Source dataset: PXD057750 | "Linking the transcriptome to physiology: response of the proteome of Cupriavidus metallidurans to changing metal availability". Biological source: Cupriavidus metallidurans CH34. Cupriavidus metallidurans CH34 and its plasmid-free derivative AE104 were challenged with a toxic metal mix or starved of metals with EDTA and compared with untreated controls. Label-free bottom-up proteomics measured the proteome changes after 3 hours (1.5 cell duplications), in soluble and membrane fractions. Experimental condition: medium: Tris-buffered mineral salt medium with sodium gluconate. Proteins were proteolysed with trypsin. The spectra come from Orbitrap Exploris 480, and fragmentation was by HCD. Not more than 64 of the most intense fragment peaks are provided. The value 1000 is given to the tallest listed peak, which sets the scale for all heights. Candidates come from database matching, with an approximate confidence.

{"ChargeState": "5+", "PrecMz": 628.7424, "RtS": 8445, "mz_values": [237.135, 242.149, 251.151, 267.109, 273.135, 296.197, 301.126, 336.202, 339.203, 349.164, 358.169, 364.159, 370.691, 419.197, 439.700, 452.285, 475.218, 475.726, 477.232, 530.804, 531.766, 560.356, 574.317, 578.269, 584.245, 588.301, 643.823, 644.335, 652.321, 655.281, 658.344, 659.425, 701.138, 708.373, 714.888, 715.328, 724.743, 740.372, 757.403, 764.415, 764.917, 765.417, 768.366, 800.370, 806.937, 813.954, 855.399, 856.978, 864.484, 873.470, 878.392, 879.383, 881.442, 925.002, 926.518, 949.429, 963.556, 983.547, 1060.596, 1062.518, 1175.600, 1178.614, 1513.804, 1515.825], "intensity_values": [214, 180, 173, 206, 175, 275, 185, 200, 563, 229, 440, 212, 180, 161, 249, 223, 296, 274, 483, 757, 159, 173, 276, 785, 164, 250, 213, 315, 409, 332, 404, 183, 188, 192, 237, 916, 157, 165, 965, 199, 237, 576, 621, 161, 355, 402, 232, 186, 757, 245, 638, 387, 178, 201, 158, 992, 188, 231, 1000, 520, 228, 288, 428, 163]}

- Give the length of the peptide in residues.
  28 amino acid residues.

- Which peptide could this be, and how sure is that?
  1) LPEHYGALSPILHVVPLQLLAYHTAC[Carbamidomethyl]AR (99%)

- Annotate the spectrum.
  949.429  y8
757.403  y13^2+
715.328  y6
578.269  y5
878.392  y7
768.366  b7
339.203  int. PLQ
1062.518  y9
477.232  y4
358.169  y6^2+
1513.804  y13
652.321  y11^2+
813.954  b15^2+
806.937  y14^2+
655.281  int. PEHYGA
475.218  y8^2+
1178.614  b11
296.197  int. VVP
588.301  y10^2+
439.700  y7^2+
714.888  b13^2+
764.917  b14^2+ 13C
349.164  b6^2+
1175.600  y10
452.285  int. PLQL
237.135  int. HV
643.823  y11-17^2+
364.159  int. PEH
267.109  int. EH
925.002  y16^2+
336.202  int. HVV
764.415  b14^2+
301.126  int. HY
659.425  int. PILHVV
242.149  int. LQ
881.442  b8
273.135  int. HY-28
251.151  int. LH
560.356  int. PILHV
740.372  a7
584.245  int. PEHYG
531.766  y9^2+
724.743  y19^3+

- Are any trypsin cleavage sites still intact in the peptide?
  Count: 0.

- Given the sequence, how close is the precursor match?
  The error is -1.4 ppm relative to the theoretical m/z of 628.7433.